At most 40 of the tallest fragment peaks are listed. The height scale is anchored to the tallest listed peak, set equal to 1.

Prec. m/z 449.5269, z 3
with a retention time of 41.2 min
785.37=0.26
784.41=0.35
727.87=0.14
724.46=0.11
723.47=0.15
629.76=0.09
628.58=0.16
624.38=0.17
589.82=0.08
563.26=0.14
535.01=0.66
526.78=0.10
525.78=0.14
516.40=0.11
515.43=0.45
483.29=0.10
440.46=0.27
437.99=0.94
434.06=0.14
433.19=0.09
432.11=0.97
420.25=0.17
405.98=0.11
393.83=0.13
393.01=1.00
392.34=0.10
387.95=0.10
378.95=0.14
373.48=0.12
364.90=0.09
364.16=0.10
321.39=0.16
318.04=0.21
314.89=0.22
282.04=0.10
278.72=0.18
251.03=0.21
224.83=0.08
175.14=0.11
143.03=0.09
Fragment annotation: 318.04 = y3, 432.11 = y4, 563.26 = y5, 282.04 = y5²⁺, 535.01 = y9²⁺, 784.41 = b6, 393.01 = b6²⁺, 515.43 = b8²⁺, 251.03 = a2, 433.19 = y4+i
Sequence: DYKDFDMNGNK
P(correct): 90%
Could also be: none
Calculated monoisotopic mass: 1345.5609 Da
Error: -1.5 ppm
Cleavages seen: 4 of 10
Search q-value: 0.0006
Taxon: Desulfovibrio falkowii
Residues the ladder does not order: D1-Y2, K3-D6, G9-K11

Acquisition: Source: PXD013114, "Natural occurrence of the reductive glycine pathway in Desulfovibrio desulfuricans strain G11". organism=Desulfovibrio falkowii. Recorded for this sample: strain: G11 (DSM 7057); material: cells; medium: heterotrophic (acetate/H2/CO2/sulphate); time: late exponential phase. Proteins were cut into peptides with trypsin. Spectra from LTQ Orbitrap, fragmentation method CID. Low-resolution MS/MS; allow 0.5 m/z on fragment masses.